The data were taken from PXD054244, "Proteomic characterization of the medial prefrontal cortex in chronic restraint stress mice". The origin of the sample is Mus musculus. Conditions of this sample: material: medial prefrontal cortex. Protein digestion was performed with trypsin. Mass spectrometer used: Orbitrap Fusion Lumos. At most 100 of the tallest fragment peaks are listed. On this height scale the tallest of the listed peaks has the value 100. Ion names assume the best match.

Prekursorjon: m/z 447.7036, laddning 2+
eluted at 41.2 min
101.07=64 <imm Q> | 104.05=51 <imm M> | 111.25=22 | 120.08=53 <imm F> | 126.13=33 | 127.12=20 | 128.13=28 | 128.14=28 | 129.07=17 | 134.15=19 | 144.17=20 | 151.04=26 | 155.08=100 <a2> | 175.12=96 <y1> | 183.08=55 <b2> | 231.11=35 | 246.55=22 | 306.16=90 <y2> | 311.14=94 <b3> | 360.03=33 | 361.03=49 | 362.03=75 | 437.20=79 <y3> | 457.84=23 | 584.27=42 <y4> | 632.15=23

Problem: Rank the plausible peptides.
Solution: (pyro)-QAQFMMR
Posterior probability: 98%
Not ruled out: n/a